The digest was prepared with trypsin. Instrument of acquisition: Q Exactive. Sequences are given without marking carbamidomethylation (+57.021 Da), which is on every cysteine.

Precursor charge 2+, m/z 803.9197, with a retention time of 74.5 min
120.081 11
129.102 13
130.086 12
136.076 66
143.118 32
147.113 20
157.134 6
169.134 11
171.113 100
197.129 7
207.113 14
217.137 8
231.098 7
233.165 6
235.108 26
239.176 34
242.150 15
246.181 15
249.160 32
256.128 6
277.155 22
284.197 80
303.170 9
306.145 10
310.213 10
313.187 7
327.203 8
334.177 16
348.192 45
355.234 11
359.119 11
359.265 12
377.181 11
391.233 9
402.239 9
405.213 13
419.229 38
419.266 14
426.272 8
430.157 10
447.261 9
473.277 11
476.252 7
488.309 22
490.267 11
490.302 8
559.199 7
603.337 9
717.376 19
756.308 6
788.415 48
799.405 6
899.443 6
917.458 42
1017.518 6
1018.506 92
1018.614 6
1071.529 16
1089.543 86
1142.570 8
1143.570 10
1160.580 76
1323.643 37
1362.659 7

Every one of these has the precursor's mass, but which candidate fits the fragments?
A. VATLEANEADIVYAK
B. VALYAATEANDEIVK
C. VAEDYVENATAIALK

Chosen: B (VALYAATEANDEIVK).

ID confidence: very high, 99%
Identified fragments: 147.113: y1 | 246.181: y2 | 359.265: y3 | 488.309: y4 | 603.337: y5 | 717.376: y6 | 788.415: y7 | 917.458: y8 | 1018.506: y9 | 1089.543: y10 | 1160.580: y11 | 1323.643: y12 | 171.113: b2 | 284.197: b3 | 447.261: b4 | 129.102: y1-H2O | 130.086: y1-NH3 | 899.443: y8-H2O | 1071.529: y10-H2O | 1142.570: y11-H2O | 143.118: a2 | 419.266: a4 | 207.113: internal YA-CO | 231.098: internal TE | 235.108: internal YA | 249.160: internal LY-CO | 277.155: internal LY | 306.145: internal YAA | 348.192: internal ALY | 359.119: internal NDE | 419.229: internal ALYA | 430.157: internal EAND | 136.076: imm(Y) | 1143.570: y11-H2O M+1